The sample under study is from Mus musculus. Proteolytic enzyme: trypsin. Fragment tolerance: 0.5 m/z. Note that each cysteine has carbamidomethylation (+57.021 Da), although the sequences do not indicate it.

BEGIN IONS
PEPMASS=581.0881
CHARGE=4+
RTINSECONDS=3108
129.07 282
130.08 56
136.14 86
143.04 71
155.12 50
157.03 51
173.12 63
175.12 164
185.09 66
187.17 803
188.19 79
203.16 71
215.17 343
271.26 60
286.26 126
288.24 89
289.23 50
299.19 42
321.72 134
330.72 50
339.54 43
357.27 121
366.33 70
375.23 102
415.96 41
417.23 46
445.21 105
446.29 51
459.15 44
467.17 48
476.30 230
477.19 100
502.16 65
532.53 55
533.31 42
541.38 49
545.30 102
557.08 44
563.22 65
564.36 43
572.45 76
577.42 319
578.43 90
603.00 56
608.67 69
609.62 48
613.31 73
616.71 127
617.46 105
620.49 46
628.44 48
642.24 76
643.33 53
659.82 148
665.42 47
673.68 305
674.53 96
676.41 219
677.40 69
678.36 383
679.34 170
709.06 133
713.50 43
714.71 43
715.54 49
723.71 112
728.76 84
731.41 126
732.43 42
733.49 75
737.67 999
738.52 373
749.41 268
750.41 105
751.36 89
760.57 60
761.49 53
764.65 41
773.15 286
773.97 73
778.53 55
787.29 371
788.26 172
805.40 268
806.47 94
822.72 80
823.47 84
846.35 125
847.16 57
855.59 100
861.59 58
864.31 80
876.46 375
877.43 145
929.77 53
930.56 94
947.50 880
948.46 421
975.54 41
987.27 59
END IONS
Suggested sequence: KTTGGPAPVVRPAIAGVATTTSLR, 99%
Chemical formula: C101H177N31O31
Calculated mass: 2320.3227 Da
Precursor error: +0.3 ppm
Explained intensity: 33%
Backbone bonds with an ion: 13 of 23
Organism: Mus musculus
Residues the ladder does not order: K1-G5, P6-A7, P8-A13
Explained peaks: 175.12 is y1; 288.24 is y2; 357.27 is y3-18; 375.23 is y3; 445.21 is b5; 476.30 is y4; 477.19 is y4 13C; 545.30 is y11^2+; 577.42 is y5; 578.43 is y5 13C; 613.31 is b7; 673.68 is b14^2+; 678.36 is y6; 679.34 is y6 13C; 709.06 is b15^2+; 731.41 is y7-18; 737.67 is b16^2+; 749.41 is y7; 750.41 is y7 13C; 787.29 is b17^2+; 822.72 is b18^2+